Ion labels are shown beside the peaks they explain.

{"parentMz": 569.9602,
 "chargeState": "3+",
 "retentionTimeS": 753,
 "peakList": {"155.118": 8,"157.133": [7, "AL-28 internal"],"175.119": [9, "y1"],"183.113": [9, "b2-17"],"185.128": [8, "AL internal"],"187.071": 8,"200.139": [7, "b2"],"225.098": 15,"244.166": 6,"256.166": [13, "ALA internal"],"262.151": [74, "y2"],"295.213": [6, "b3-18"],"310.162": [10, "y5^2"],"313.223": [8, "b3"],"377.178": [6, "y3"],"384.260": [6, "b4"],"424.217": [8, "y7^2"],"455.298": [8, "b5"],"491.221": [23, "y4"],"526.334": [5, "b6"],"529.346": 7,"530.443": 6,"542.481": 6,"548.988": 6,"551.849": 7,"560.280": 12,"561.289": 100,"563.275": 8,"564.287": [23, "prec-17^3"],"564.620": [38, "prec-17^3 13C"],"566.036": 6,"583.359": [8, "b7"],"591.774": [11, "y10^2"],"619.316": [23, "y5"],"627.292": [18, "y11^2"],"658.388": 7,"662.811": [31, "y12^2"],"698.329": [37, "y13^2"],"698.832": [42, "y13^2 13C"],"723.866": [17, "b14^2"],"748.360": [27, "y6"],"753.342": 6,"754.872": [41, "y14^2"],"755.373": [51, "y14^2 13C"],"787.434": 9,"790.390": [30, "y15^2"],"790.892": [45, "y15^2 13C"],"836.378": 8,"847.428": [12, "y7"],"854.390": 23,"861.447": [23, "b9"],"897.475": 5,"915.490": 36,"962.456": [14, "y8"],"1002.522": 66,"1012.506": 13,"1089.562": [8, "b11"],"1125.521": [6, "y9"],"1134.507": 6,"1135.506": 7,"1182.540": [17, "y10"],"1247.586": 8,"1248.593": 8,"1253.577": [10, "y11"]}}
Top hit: KALAAAGYDVEKNN(deam)SR
Conf.: firm, 99%
Elemental formula: C72H118N22O26
Calculated mass: 1706.8588 Da
Precursor mass error: +0.0 ppm
Matched intensity: 65%
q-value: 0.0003
Precursor neutral mass: 1706.859 Da

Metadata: Species of origin: Homo sapiens. Sample details: strain: JVM2; material: nuclear protein extract; genotype: BioID2 only (control); treatment: doxycycline 0.1 ug/mL and biotin 50 uM; time: 24 h; extract: streptavidin pull-down of biotinylated proteins. The protease here was trypsin. Acquired on Orbitrap Fusion Lumos with HCD.